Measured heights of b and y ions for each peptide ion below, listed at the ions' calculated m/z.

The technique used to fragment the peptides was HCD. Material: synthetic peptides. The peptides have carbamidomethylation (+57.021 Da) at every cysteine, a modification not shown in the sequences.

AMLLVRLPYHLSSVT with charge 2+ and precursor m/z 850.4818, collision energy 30
110.071(246) (immonium H) / 120.066(21) (y1) / 203.085(109) (b2) / 219.134(21) (y2) / 316.169(174) (b3) / 393.198(19) (y4) / 429.253(51) (b4) / 447.783(23) (b8 2+) /
506.282(49) (y5) / 597.844(999) (b10 2+) / 643.341(102) (y6) / 654.386(566) (b11 2+) / 684.423(161) (b6) / 692.901(35) (y12 2+) / 697.902(514) (b12 2+) / 741.419(325) (b13 2+) /
749.443(21) (y13 2+) / 790.953(122) (b14 2+) / 797.507(257) (b7) / 894.559(25) (b8) / 903.457(56) (y8) / 1016.541(24) (y9) / 1057.623(490) (b9) / 1172.642(79) (y10) /
1194.682(192) (b10) / 1271.711(58) (y11) / 1307.766(48) (b11) / 1384.795(23) (y12) / 1394.798(21) (b12)

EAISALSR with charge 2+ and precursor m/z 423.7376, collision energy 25
175.119(29) (y1) / 201.087(190) (b2) / 223.640(2) (y4 2+) / 262.151(141) (y2) / 267.156(38) (y5 2+) / 314.171(25) (b3) / 323.698(77) (y6 2+) / 359.216(2) (y7 2+) /
375.235(272) (y3) / 401.203(6) (b4) / 446.272(311) (y4) / 472.240(4) (b5) / 533.304(999) (y5) / 646.388(214) (y6) / 717.425(23) (y7)

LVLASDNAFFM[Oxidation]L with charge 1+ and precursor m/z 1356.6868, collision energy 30
213.160(710) (b2) / 279.137(782) (y2) / 326.244(618) (b3) / 397.281(333) (b4) / 426.206(869) (y3) / 484.313(75) (b5) / 573.274(231) (y4) / 599.340(168) (b6) /
644.311(87) (y5) / 713.383(284) (b7) / 758.354(35) (y6) / 784.420(999) (b8) / 931.488(244) (b9) / 960.413(29) (y8) / 1031.450(28) (y9) / 1078.557(65) (b10) /
1144.534(37) (y10)

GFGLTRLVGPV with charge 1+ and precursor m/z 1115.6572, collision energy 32
215.139(166) (y2) / 262.119(158) (b3) / 272.160(229) (y3) / 371.229(55) (y4) / 375.203(151) (b4) / 476.250(141) (b5) / 484.313(44) (y5) / 632.352(999) (b6) /
640.414(129) (y6) / 741.462(121) (y7) / 745.436(390) (b7) / 844.504(404) (b8) / 854.546(65) (y8) / 901.525(337) (b9) / 911.567(61) (y9) / 998.578(113) (b10) /
1058.636(66) (y10)

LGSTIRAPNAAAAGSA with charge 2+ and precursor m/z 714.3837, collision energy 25
171.113(91) (b2) / 177.087(112) (y2) / 258.145(88) (b3) / 305.146(370) (y4) / 359.193(57) (b4) / 376.183(502) (y5) / 447.220(252) (y6) / 455.759(38) (b9 2+) /
472.277(50) (b5) / 491.277(292) (b10 2+) / 526.796(862) (b11 2+) / 562.315(952) (b12 2+) / 628.378(275) (b6) / 632.300(72) (y8) / 669.860(769) (b15 2+) / 699.415(437) (b7) /
729.353(278) (y9) / 800.390(128) (y10) / 910.510(149) (b9) / 956.491(208) (y11) / 1052.585(999) (b11) / 1069.575(66) (y12) / 1123.622(663) (b12)

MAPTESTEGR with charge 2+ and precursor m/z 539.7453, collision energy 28
203.085(51) (b2) / 232.140(13) (y2) / 300.138(4) (b3) / 339.656(1) (y6 2+) / 361.183(5) (y3) / 390.180(4) (y7 2+) / 401.185(2) (b4) / 438.707(999) (y8 2+) /
462.231(11) (y4) / 474.225(40) (y9 2+) / 530.228(3) (b5) / 549.263(42) (y5) / 678.305(65) (y6) / 779.353(56) (y7) / 876.406(130) (y8) / 947.443(15) (y9)

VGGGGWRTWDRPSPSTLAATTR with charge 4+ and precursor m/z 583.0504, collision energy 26
157.097(60) (b2) / 175.119(22) (y1) / 214.119(25) (b3) / 224.629(11) (y4 2+) / 260.148(13) (y5 2+) / 276.167(16) (y2) / 316.690(20) (y6 2+) / 377.214(74) (y3) /
386.198(10) (b8 2+) / 448.251(154) (y4) / 519.289(237) (y5) / 532.927(10) (b15 3+) / 566.610(11) (b16 3+) / 627.983(12) (b18 3+) / 629.349(22) (y12 2+) / 632.373(35) (y6) /
687.020(14) (y18 3+) / 706.028(28) (y19 3+) / 706.845(10) (b13 2+) / 719.027(9) (b21 3+) / 725.035(316) (y20 3+) / 733.420(9) (y7) / 744.042(999) (y21 3+) / 798.887(45) (b15 2+) /
849.411(253) (b16 2+) / 905.953(96) (b17 2+) / 941.471(23) (b18 2+)

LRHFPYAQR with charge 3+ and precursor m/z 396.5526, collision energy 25
175.119(165) (y1) / 204.129(78) (b3 2+) / 270.192(126) (b2) / 277.664(152) (b4 2+) / 303.178(180) (y2) / 317.669(856) (y5 2+) / 326.190(125) (b5 2+) / 374.215(550) (y3) /
391.203(120) (y6 2+) / 407.251(862) (b3) / 407.722(84) (b6 2+) / 443.240(20) (b7 2+) / 459.733(15) (y7 2+) / 537.278(605) (y4) / 537.783(35) (y8 2+) / 554.320(656) (b4) /
634.331(999) (y5) / 781.399(31) (y6)

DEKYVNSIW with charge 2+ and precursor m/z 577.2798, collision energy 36
205.097(999) (y1) / 245.077(93) (b2) / 318.181(70) (y2) / 373.172(129) (b3) / 375.177(27) (b6 2+) / 418.693(30) (b7 2+) / 536.235(246) (b4) / 635.304(165) (b5) /
749.346(67) (b6) / 836.378(112) (b7) / 949.463(17) (b8)

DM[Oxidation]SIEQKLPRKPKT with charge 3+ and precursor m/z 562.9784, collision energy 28
120.066(62) (y1) / 248.160(8) (y2) / 263.070(245) (b2) / 345.213(20) (y3) / 350.102(75) (b3) / 363.735(20) (y6 2+) / 420.277(42) (y7 2+) / 424.695(9) (b7 2+) /
463.186(13) (b4) / 484.324(23) (y8 2+) / 548.353(99) (y9 2+) / 592.228(10) (b5) / 612.875(293) (y10 2+) / 669.417(187) (y11 2+) / 671.861(14) (b11 2+) / 712.933(999) (y12 2+) /
720.387(11) (b12 2+) / 726.462(79) (y6) / 784.435(60) (b13 2+) / 839.546(15) (y7) / 967.641(6) (y8)